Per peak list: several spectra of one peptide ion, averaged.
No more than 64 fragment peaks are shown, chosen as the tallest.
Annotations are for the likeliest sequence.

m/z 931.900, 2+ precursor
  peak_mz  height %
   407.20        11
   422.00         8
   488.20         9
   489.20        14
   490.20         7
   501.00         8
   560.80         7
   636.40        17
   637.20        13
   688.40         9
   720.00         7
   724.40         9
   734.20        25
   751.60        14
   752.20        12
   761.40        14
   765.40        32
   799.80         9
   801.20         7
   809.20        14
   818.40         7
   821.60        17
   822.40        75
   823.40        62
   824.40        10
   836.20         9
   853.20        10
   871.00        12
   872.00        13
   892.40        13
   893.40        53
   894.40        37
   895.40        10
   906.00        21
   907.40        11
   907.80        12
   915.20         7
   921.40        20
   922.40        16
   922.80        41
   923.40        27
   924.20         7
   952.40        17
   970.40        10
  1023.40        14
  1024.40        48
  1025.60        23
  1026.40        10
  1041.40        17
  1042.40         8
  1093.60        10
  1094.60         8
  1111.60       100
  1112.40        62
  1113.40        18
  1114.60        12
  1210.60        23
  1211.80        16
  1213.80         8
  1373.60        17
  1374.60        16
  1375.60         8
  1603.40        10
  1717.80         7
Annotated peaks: y4 (489.20) | y5 (636.40) | y6 (765.40) | y7 (822.40) | y8 (893.40) | y9 (1024.40) | y10 (1111.60) | y11 (1210.60) | y12 (1373.60) | b5 (490.20) | b9 (970.40) | b10 (1041.40) | y10-18 (1093.60) | b7-18 (734.20) | b9-18 (952.40) | b10-18 (1023.40) | a7 (724.40) | b7 or y13^2+ (752.20) | prec-18^2+ (922.80) | y8 iso1 (894.40) | y9 iso1 (1025.60) | b10 iso1 (1042.40) | y10-18 iso1 (1094.60) | y10 iso1 (1112.40)
Proposed peptide: MDGGEYVSMAGEFNDLK - 0.99
Modifications: none | Formula: C79H119N19O29S2 | Monoisotopic mass: 1861.7863 Da | Explained intensity: 57% | Bonds covered: 9 of 16

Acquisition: The material is from Danio rerio. Fragmented by CID. Fragment masses are of low resolution, good to about 0.5 m/z.